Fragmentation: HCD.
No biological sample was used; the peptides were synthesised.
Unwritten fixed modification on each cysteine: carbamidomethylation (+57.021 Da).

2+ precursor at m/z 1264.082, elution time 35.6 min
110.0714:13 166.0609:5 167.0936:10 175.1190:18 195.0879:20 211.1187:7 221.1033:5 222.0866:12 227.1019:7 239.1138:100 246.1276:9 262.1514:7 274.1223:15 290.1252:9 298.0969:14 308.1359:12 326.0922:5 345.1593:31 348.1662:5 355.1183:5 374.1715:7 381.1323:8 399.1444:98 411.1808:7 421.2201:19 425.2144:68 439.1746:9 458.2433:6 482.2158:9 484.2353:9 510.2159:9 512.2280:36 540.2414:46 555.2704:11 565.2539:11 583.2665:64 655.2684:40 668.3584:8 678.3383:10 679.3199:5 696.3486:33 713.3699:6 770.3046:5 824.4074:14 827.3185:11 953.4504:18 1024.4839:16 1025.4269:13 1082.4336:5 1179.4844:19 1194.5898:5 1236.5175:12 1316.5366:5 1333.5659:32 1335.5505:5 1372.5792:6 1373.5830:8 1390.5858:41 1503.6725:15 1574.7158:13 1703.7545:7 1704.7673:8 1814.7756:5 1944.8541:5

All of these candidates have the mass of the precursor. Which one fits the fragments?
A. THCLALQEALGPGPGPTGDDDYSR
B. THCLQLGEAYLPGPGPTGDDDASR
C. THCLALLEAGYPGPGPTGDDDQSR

Answer: A
How many b and y ions does each candidate match? 24 for A, 5 for B and 7 for C.

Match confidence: 99%
Explained peaks: 175.1190 = y1; 262.1514 = y2; 425.2144 = y3; 540.2414 = y4; 655.2684 = y5; 827.3185 = y7; 1025.4269 = y9; 1082.4336 = y10; 1179.4844 = y11; 1236.5175 = y12; 1333.5659 = y13; 1390.5858 = y14; 1503.6725 = y15; 1574.7158 = y16; 1703.7545 = y17; 239.1138 = b2; 399.1444 = b3; 512.2280 = b4; 583.2665 = b5; 696.3486 = b6; 824.4074 = b7; 953.4504 = b8; 1024.4839 = b9; 1194.5898 = b11; 1316.5366 = y13-NH3; 1372.5792 = y14-H2O; 1814.7756 = y18-NH3; 221.1033 = b2-H2O; 381.1323 = b3-H2O; 565.2539 = b5-H2O; 678.3383 = b6-H2O; 211.1187 = a2; 484.2353 = a4; 555.2704 = a5; 668.3584 = a6; 246.1276 = int. CL-CO; 274.1223 = int. CL; 298.0969 = int. HC; 345.1593 = int. CLA; 411.1808 = int. HCL; 458.2433 = int. CLAL; 482.2158 = int. HCLA; 110.0714 = imm(H); 1373.5830 = y14-H2O isotope; 1704.7673 = y17 isotope